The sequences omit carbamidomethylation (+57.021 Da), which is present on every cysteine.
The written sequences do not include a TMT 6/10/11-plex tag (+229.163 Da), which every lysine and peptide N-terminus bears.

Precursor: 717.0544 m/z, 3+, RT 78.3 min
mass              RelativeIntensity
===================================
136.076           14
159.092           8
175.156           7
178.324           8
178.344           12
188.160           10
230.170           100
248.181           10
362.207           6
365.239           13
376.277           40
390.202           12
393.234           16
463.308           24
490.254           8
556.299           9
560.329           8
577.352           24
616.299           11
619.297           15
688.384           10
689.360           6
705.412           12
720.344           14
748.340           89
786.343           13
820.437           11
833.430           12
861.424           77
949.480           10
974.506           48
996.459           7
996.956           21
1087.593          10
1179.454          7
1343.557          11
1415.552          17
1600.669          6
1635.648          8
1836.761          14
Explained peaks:
y1	376.277
y2	463.308
y3	577.352
y4	705.412
y5	820.437
y6	949.480
b2	490.254
b3	619.297
b4	748.340
b5	861.424
b6	974.506
b7	1087.593
y3-NH3	560.329
y4-NH3	688.384
a4	720.344
a5	833.430
cleaved tag	230.170
Possible sequences: {"MEEEILLLEDQNSK": "secure, 99%"}
Formula: C87[13C]8H159N19[15N]2O32S
Monoisotopic mass: 2148.1390 Da
Error: +1.1 ppm
Matched intensity: 68%
Bond coverage: 12 of 13
Protein match: Myosin-10 (MYH10, P35580)
Species: Homo sapiens

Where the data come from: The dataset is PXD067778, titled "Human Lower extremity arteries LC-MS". The sample was obtained from Homo sapiens. Sample details: material: lower extremity artery. Proteolysis was carried out with trypsin. Setup: TripleTOF 5600, HCD.